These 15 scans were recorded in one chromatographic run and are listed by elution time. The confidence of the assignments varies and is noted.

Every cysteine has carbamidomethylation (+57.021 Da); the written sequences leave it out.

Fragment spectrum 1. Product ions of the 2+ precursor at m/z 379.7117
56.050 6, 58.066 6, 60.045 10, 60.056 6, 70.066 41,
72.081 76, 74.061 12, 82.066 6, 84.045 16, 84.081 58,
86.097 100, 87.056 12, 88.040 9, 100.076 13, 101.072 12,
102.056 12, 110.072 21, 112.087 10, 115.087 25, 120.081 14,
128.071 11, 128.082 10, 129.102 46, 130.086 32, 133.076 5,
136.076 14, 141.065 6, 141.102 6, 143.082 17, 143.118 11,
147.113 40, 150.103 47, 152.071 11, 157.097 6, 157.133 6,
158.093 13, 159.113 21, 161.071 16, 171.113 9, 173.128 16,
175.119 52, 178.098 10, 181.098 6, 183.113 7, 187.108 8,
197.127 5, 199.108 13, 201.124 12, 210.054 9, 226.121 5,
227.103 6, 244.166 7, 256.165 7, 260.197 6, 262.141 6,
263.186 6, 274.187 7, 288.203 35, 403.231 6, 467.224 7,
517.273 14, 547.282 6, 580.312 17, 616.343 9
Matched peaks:
y1+ 175.119
y2+ 288.203
y3+ 403.231
y4+ 517.273
y5+ 616.343
b2+ 143.082
y1-NH3+ 158.093
a2+ 115.087
immonium V 72.081
immonium L/I 86.097
immonium N 87.056
immonium D 88.040
immonium R-NH3 112.087
Matches:
1. AAVNDIR - 0.85
Molecular formula: C31H55N11O11 | Neutral mass: 757.409 Da

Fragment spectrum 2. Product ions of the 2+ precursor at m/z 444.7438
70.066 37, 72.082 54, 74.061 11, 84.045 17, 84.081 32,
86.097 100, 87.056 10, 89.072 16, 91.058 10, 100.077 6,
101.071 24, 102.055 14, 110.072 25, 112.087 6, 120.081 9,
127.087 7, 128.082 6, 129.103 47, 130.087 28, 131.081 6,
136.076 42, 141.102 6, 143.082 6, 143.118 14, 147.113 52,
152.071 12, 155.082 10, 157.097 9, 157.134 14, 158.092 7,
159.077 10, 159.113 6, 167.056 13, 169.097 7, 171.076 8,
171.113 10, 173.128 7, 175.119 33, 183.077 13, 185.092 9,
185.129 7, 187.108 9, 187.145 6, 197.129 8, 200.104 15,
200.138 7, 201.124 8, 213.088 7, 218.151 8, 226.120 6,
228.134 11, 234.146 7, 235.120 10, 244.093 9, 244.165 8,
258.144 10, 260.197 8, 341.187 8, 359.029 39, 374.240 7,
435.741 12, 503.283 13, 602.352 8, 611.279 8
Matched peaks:
y1+ 147.113
y2+ 260.197
y3+ 374.240
y4+ 503.283
y5+ 602.352
y1-H2O+ 129.103
y1-NH3+ 130.087
b6-H2O+ 611.279
a1+ 101.071
precursor-H2O++ 435.741
internal-SAV 258.144
immonium V 72.082
immonium E-H2O 84.045
immonium K-NH3 84.081
immonium L/I 86.097
immonium N 87.056
immonium E 102.055
Matches:
1. QSAVENLK - 0.80
2. QASVENLK - 0.05
Neutral mass: 887.473 Da

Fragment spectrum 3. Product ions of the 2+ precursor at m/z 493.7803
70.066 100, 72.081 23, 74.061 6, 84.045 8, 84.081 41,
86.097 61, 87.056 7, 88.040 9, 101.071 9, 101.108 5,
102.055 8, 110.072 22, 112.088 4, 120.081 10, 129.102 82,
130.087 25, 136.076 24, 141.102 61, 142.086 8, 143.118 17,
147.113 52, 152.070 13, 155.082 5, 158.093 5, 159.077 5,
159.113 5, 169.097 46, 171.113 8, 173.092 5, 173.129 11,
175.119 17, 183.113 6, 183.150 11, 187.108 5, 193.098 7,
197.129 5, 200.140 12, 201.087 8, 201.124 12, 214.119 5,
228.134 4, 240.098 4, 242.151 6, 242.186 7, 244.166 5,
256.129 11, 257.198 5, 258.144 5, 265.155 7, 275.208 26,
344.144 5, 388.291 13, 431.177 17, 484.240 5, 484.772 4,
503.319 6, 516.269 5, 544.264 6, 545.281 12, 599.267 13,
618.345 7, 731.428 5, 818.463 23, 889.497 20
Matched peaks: -
Matches: no peptide assigned
Neutral mass: 985.546 Da

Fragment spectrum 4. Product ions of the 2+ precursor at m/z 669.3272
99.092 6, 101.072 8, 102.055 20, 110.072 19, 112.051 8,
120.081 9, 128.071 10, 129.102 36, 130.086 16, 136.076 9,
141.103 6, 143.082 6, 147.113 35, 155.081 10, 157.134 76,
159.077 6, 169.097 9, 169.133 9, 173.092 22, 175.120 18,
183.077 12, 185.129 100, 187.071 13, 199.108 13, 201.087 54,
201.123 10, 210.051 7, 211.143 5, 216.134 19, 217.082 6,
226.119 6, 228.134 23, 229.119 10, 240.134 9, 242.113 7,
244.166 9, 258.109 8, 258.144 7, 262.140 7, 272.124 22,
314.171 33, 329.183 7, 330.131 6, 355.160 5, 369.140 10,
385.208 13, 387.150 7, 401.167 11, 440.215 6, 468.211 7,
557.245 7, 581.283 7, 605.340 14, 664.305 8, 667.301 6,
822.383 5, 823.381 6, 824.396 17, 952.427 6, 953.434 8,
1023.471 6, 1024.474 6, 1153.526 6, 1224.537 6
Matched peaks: -
Matches: unidentified
Neutral mass: 1336.640 Da

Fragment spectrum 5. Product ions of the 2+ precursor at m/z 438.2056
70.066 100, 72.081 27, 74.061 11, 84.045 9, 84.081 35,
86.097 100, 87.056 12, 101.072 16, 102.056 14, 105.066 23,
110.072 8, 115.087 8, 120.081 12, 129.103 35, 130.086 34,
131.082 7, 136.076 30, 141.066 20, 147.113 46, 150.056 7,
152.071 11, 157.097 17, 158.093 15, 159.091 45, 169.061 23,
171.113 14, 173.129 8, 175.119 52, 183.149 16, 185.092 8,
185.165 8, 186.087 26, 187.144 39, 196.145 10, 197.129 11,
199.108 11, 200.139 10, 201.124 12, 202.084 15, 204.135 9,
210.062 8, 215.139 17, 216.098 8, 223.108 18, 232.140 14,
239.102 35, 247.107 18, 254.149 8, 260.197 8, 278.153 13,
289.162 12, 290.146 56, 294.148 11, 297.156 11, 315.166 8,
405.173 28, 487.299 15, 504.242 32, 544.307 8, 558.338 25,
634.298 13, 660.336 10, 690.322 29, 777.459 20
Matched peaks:
y1+ 175.119
y2+ 290.146
y3+ 405.173
y4+ 504.242
y5+ 690.322
b2+ 186.087
b2-NH3+ 169.061
a2+ 158.093
immonium V 72.081
immonium N 87.056
immonium W 159.091
Matches:
1. ANWVDDR - 0.90
Molecular formula: C37H54N12O13 | Neutral mass: 874.397 Da

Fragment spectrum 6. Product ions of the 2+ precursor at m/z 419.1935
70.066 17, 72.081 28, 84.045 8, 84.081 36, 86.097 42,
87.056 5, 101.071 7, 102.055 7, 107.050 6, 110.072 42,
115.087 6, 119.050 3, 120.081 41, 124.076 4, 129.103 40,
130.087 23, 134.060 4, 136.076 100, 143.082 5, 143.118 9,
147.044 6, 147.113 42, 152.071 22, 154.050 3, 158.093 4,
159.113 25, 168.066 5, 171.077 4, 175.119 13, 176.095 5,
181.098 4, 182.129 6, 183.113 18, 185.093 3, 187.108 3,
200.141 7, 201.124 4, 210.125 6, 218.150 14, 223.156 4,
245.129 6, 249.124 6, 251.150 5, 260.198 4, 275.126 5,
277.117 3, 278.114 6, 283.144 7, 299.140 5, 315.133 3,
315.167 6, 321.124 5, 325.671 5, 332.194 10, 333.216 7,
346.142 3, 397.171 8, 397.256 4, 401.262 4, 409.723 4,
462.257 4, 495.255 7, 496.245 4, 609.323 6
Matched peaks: -
Matches: unassigned
Neutral mass: 836.372 Da

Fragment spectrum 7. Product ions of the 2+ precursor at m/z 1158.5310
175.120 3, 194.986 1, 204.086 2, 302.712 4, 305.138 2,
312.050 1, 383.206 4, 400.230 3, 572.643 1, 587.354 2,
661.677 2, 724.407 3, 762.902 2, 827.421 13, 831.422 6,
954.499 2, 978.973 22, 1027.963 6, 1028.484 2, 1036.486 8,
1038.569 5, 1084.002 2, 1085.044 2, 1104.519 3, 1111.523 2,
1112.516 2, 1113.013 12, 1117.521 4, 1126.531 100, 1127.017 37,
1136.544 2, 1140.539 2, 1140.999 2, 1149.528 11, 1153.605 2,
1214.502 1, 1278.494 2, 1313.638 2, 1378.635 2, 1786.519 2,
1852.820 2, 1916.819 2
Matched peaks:
y1+ 175.120
y3+ 400.230
y6+ 724.407
y9+ 1038.569
y10+ 1153.605
y13++ 762.902
y14++ 827.421
y17++ 978.973
y18++ 1036.486
b11+ 1278.494
b17+ 1916.819
y3-NH3+ 383.206
y18-NH3++ 1027.963
b17-CH4SO+ 1852.820
precursor-CH4SO++ 1126.531
precursor-H2O++ 1149.528
Matches:
1. M(ox)PDSTDEQSRDTVNPVQPQR - 0.90
Molecular formula: C92H150N30O38S | Neutral mass: 2315.047 Da

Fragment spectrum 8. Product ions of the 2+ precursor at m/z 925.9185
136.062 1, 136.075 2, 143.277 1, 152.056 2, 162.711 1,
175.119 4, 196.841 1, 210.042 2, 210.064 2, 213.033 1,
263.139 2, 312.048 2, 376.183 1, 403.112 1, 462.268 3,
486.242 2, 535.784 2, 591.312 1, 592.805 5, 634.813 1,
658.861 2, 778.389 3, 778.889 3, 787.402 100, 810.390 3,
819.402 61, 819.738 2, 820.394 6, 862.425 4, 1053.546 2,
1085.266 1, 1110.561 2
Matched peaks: -
Matches: no confident match
Neutral mass: 1849.822 Da

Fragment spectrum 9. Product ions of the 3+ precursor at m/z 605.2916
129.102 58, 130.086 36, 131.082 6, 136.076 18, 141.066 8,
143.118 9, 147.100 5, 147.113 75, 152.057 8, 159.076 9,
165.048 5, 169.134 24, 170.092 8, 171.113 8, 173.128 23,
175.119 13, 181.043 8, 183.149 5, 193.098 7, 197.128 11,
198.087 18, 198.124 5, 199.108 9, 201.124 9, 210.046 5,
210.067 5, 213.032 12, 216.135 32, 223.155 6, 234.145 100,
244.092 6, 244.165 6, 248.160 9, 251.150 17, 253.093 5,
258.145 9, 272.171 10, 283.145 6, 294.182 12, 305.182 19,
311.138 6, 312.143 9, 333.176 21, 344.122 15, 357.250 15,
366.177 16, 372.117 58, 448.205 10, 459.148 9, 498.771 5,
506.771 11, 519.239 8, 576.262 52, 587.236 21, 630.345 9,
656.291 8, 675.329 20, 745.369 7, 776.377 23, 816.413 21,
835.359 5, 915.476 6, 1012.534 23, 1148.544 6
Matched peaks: -
Matches: none found
Neutral mass: 1812.853 Da

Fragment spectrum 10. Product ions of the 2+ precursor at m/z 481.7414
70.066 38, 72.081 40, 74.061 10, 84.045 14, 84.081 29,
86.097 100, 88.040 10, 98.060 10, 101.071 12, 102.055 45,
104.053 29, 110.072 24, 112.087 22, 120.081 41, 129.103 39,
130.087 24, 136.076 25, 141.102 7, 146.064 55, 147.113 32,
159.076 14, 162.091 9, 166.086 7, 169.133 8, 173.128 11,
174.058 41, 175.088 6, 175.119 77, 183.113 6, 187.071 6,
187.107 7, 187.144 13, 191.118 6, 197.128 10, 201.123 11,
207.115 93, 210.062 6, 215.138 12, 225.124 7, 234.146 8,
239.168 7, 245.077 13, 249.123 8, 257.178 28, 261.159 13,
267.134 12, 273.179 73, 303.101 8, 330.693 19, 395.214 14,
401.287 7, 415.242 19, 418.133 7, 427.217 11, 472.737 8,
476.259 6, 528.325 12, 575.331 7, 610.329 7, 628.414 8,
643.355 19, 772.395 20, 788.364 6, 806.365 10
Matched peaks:
y1+ 175.119
y4++ 273.179
y5++ 330.693
y6++ 395.214
b1+ 174.058
b2+ 303.101
b3+ 418.133
b6+ 788.364
y3-NH3+ 415.242
y4-NH3+ 528.325
y5-NH3+ 643.355
y6-NH3+ 772.395
a1+ 146.064
precursor-H2O++ 472.737
immonium T 74.061
immonium E-H2O 84.045
immonium L/I 86.097
immonium D 88.040
immonium E 102.055
immonium M 104.053
immonium R-NH3 112.087
Matches:
1. (ac)-MEDITRR - 0.45
Neutral mass: 961.468 Da

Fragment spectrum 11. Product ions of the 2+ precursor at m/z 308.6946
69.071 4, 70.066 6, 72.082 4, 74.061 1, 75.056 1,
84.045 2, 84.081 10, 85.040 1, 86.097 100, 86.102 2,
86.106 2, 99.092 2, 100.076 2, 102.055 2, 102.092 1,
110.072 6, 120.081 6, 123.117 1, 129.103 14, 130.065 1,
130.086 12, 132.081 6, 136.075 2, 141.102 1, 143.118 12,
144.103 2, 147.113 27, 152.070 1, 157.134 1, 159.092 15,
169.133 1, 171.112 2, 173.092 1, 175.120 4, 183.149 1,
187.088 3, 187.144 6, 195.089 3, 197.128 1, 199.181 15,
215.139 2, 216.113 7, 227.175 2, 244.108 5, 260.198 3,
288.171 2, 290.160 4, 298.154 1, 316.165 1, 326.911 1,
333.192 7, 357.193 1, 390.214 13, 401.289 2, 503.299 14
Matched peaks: -
Matches: not identified
Neutral mass: 615.375 Da

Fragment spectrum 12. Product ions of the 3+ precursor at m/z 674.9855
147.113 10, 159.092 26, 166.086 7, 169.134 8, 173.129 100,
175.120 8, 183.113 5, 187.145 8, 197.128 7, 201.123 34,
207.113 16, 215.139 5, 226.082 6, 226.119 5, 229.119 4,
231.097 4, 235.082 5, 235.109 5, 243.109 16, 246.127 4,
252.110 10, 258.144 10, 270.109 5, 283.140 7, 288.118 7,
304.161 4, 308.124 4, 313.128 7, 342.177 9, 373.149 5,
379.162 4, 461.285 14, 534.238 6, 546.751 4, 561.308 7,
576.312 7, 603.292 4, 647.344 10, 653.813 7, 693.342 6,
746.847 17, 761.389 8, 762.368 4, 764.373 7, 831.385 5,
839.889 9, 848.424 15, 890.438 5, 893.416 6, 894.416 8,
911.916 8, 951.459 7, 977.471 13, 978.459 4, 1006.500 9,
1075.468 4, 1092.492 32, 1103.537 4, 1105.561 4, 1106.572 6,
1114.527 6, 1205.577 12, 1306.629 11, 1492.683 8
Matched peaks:
y1+ 147.113
y4+ 461.285
y5+ 576.312
y6+ 647.344
y7+ 761.389
y8+ 848.424
y9+ 977.471
y10+ 1092.492
y10++ 546.751
y11+ 1205.577
y11++ 603.292
y12+ 1306.629
y12++ 653.813
y14+ 1492.683
y14++ 746.847
y15++ 839.889
y17++ 911.916
b2+ 201.123
b3+ 258.144
y10-NH3+ 1075.468
b2-H2O+ 183.113
a2+ 173.129
internal-TI-CO 187.145
internal-TI-H2O 197.128
internal-TI 215.139
internal-ID 229.119
internal-ET 231.097
internal-GET-H2O 270.109
internal-GET 288.118
internal-WGE 373.149
immonium W 159.092
Matches:
1. SLGSWGETIDESNADSARK - 0.99
Molecular formula: C83H131N25O34 | Neutral mass: 2021.935 Da
Probably mixed in: NQVLEAASSCLR, 2+, precursor 674.34. Ions: y1+ 175.120, b2+ 243.109, b3+ 342.177, y7+ 764.373, y8+ 893.416, y9+ 1006.500, y10+ 1105.561

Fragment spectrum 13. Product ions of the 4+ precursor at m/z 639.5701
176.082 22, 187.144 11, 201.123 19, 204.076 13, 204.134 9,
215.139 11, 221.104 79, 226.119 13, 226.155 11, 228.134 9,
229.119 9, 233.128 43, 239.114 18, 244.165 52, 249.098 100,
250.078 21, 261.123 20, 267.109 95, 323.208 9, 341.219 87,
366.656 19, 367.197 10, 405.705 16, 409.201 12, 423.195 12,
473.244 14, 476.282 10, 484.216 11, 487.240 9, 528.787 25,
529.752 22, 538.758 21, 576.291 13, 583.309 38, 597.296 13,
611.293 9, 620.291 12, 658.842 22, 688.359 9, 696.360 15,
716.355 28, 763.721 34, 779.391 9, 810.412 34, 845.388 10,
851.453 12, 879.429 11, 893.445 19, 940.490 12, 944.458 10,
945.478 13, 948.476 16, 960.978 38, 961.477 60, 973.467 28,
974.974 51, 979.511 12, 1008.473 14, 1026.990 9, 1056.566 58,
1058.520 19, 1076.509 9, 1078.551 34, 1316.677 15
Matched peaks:
y2+ 244.165
y3+ 341.219
y9+ 1056.566
y9++ 528.787
y11+ 1316.677
y11++ 658.842
y19+++ 763.721
b2+ 267.109
b9+ 1076.509
b9++ 538.758
b10++ 620.291
b16++ 960.978
y2-H2O+ 226.155
y3-H2O+ 323.208
b2-H2O+ 249.098
b6-H2O++ 366.656
b7-H2O+ 845.388
b7-H2O++ 423.195
b8-H2O+ 944.458
b9-H2O++ 529.752
a2+ 239.114
internal-DL-CO 201.123
internal-DL 229.119
internal-YP-CO 233.128
internal-YP 261.123
internal-PDRD 484.216
internal-PDRDL 597.296
internal-PARPMY 716.355
b16++ iso1 961.477
Matches:
1. EHPDRDLVNYPYPARPMYPPK - 0.90
Molecular formula: C117H171N31O32S | Neutral mass: 2554.251 Da

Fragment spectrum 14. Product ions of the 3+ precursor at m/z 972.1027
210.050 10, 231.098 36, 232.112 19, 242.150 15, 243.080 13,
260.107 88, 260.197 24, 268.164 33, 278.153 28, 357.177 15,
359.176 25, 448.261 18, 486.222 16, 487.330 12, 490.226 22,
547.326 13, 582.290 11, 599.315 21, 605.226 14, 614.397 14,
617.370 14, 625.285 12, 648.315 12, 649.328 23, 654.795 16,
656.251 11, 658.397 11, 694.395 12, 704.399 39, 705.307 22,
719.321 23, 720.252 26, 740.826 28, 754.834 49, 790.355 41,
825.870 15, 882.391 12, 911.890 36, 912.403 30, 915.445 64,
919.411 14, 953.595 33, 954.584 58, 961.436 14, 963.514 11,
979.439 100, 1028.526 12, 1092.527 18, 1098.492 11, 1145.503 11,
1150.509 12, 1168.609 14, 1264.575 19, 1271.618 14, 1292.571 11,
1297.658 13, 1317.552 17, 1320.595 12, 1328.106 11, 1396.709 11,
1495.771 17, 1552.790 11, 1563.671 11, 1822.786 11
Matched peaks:
y2+ 260.197
y6+ 648.315
y8+ 882.391
y9+ 979.439
y9++ 490.226
y10+ 1092.527
y12+ 1264.575
y25++ 1328.106
b2+ 260.107
b3+ 359.176
b11++ 654.795
b12++ 719.321
b13++ 754.834
b14++ 790.355
b15++ 825.870
b17+ 1822.786
b17++ 911.890
y9-CH4SO+ 915.445
y9-H2O+ 961.436
y10-CH4SO+ 1028.526
y13-CH4SO+ 1271.618
a2+ 232.112
internal-AGDI 357.177
internal-PSM(ox)SAD 605.226
Matches:
1. VCVFGDQHHLDEAAAGDIPSM(ox)SADDLK - 0.90
Molecular formula: C122H188N34O45S2 | Neutral mass: 2913.286 Da

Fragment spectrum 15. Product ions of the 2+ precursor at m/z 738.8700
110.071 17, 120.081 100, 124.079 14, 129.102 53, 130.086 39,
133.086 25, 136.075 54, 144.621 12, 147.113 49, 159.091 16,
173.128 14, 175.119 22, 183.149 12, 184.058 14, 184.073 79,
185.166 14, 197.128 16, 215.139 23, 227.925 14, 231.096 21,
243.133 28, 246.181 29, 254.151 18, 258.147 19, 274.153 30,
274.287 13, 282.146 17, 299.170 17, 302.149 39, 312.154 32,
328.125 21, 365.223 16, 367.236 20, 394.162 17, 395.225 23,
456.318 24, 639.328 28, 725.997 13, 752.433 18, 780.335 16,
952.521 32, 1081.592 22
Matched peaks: -
Matches: no confident match
Neutral mass: 1475.725 Da

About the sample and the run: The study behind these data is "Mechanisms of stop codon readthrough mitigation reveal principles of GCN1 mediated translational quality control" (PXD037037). Species in the dataset: Caenorhabditis elegans and Homo sapiens. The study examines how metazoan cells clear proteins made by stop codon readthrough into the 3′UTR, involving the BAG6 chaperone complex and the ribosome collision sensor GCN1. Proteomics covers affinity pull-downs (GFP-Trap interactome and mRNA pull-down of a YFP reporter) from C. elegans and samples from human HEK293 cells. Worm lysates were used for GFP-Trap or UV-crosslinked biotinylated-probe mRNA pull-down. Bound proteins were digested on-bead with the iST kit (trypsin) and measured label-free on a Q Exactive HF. Proteins were digested with trypsin. Instrument = Q Exactive HF; fragmentation = HCD.